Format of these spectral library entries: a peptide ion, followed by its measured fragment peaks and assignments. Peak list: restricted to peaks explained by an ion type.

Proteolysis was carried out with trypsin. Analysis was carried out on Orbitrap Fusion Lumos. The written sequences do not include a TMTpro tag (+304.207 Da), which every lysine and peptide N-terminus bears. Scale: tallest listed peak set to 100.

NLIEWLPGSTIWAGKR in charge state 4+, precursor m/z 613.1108
159.091 | 31 = Imm-W;
242.113 | 1 = int. PGS;
298.118 | 3 = int. EW-H2O;
316.128 | 2 = int. EW;
343.160 | 2 = int. PGST;
419.257 | 9 = b1;
459.603 | 11 = y10^3;
461.282 | 3 = y5^2;
504.346 | 3 = a2;
517.824 | 3 = y6^2;
532.340 | 27 = b2;
568.347 | 3 = y7^2;
640.374 | 21 = y9^2;
645.424 | 18 = b3;
688.900 | 100 = y10^2;
718.448 | 2 = y4-NH3;
745.445 | 5 = y11^2;
746.472 | 4 = a4;
774.466 | 62 = b4;
903.005 | 2 = y13^2;
904.529 | 2 = y5-NH3;
921.557 | 4 = y5;
932.549 | 5 = a5;
960.545 | 13 = b5;
1073.631 | 2 = b6;
1376.796 | 2 = y10
ID confidence: 0.99

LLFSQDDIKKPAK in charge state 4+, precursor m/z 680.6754
305.214 | 33 = intact tag;
390.303 | 8 = a1;
418.298 | 46 = b1;
451.320 | 57 = y1;
522.357 | 15 = y2;
526.360 | 18 = y4^2;
531.382 | 32 = b2;
533.036 | 22 = y6^3;
571.378 | 14 = y7^3;
619.409 | 100 = y3;
676.423 | 10 = prec-NH3^4;
678.449 | 22 = b3;
701.099 | 22 = b10^3;
914.086 | 5 = y8^2;
1008.569 | 18 = b6;
1021.626 | 9 = y10^2;
1051.716 | 6 = y4;
1095.158 | 6 = y11^2;
1123.594 | 27 = b7
ID confidence: 0.99

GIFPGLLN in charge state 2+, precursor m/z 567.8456
120.081 | 4 = Imm-F;
155.081 | 11 = int. PG;
227.175 | 2 = int. LL;
229.118 | 6 = y2-NH3;
246.144 | 11 = y2;
268.165 | 14 = int. PGL;
305.214 | 3 = intact tag;
362.235 | 12 = b1;
381.250 | 3 = int. PGLL;
447.324 | 10 = a2;
475.319 | 49 = b2;
496.274 | 2 = y5-NH3;
513.302 | 3 = y5;
594.394 | 12 = a3;
622.387 | 84 = b3;
719.441 | 3 = b4;
748.466 | 3 = a5;
776.461 | 100 = b5;
861.548 | 16 = a6;
889.544 | 24 = b6
ID confidence: 0.99

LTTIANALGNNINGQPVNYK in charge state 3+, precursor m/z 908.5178
169.133 | 7 = int. PV-CO;
186.087 | 6 = int. AN;
197.128 | 6 = int. PV;
228.134 | 3 = int. NI;
286.114 | 5 = int. GNN;
300.130 | 5 = int. NGQ;
305.215 | 6 = intact tag;
311.171 | 9 = int. PVN;
342.177 | 4 = int. NNI;
390.304 | 4 = a1;
399.198 | 10 = int. LGNN;
418.299 | 17 = b1;
451.320 | 34 = y1;
462.777 | 16 = y5^2;
519.346 | 9 = b2;
602.381 | 8 = b3-H2O;
614.383 | 27 = y2;
620.393 | 23 = b3;
711.402 | 4 = y3-NH3;
715.467 | 4 = b4-H2O;
728.426 | 50 = y3;
733.479 | 32 = b4;
804.515 | 27 = b5;
827.492 | 7 = y4;
918.558 | 25 = b6;
924.547 | 100 = y5;
961.596 | 5 = a7;
989.594 | 45 = b7;
1074.690 | 4 = a8;
1102.679 | 21 = b8;
1109.625 | 8 = y7;
1159.696 | 8 = b9;
1223.667 | 9 = y8;
1273.736 | 4 = b10;
1274.743 | 4 = b10 13C;
1387.793 | 3 = b11
ID confidence: 0.99

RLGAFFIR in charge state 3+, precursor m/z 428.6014
120.080 | 89 = Imm-F;
175.118 | 100 = y1;
231.161 | 23 = b1^2;
271.176 | 21 = y2-NH3;
288.203 | 21 = y2;
425.266 | 62 = b5^2;
435.269 | 48 = y3;
498.800 | 57 = b6^2;
582.339 | 44 = y4;
614.392 | 28 = b3-NH3;
653.373 | 21 = y5;
710.396 | 81 = y6;
823.481 | 83 = y7
ID confidence: 0.99

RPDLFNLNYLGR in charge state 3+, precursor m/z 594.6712
120.080 | 26 = Imm-F;
136.076 | 26 = Imm-Y;
175.119 | 31 = y1;
213.087 | 10 = int. PD;
215.114 | 10 = y2-NH3;
231.162 | 12 = b1^2;
232.140 | 9 = y2;
262.117 | 7 = int. FN;
328.197 | 11 = y3-NH3;
337.201 | 100 = b3^2;
345.223 | 11 = y3;
467.276 | 9 = b5^2;
508.287 | 16 = y4;
524.297 | 35 = b6^2;
580.842 | 29 = b7^2;
605.301 | 6 = y5-NH3;
622.331 | 29 = y5;
637.861 | 54 = b8^2;
638.361 | 55 = b8^2 13C;
656.368 | 41 = b3-NH3;
719.394 | 21 = b9^2;
719.897 | 22 = b9^2 13C;
735.413 | 26 = y6;
769.451 | 21 = b4-NH3;
849.454 | 33 = y7;
996.526 | 25 = y8;
1109.607 | 70 = y9;
1224.635 | 7 = y10;
1274.705 | 8 = b8;
1321.688 | 45 = y11;
1322.693 | 51 = y11 13C
ID confidence: 0.99